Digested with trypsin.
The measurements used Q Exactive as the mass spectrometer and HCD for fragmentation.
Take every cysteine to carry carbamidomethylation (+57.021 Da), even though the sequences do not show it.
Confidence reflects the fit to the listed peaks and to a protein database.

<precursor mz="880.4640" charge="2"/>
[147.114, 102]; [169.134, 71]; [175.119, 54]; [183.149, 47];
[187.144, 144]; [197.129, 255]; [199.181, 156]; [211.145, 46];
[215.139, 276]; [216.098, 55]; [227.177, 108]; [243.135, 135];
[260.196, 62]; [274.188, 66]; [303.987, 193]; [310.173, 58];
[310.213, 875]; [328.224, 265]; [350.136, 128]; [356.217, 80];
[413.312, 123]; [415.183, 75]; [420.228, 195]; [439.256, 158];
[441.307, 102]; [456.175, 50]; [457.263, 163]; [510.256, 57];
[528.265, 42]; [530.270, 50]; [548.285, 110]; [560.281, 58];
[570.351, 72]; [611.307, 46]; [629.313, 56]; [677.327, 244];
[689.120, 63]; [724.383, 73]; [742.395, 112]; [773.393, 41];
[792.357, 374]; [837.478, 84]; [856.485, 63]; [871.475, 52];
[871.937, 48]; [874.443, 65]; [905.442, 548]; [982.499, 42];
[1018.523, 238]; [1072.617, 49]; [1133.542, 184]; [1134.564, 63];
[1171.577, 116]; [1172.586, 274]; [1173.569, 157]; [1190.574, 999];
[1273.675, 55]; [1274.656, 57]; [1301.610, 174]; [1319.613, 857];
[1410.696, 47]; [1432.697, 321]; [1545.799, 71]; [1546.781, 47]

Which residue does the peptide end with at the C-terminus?
The residue is lysine (K).

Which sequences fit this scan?
LTLLEGDILDEQCLK (prob. 99%)

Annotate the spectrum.
147.11	y1
187.14	a2
197.13	b2-H2O
199.18	internal-LL-CO
215.14	b2
227.18	internal-LL
243.14	internal-LE
260.20	y2
310.21	b3-H2O
328.22	b3
356.22	internal-LLE
413.31	a4
415.18	internal-LEGD
420.23	y3
441.31	b4
457.26	internal-TLLE
548.29	y4
570.35	b5
677.33	y5
724.38	b7-H2O
742.40	b7
773.39	y13++
792.36	y6
837.48	b8-H2O
871.94	p-NH3++
905.44	y7
1018.52	y8
1133.54	y9
1190.57	y10
1301.61	y11-H2O
1319.61	y11
1432.70	y12
1545.80	y13

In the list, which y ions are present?
y1, y2, y3, y4, y5, y6, y7, y8, y9, y10, y11, y12 and y13.

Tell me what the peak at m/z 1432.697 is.
Ion: y12. m/z: 1432.697. Corresponds to the last 12 residues (LEGDILDEQCLK), charge 1+.

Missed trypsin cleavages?
Count: 0.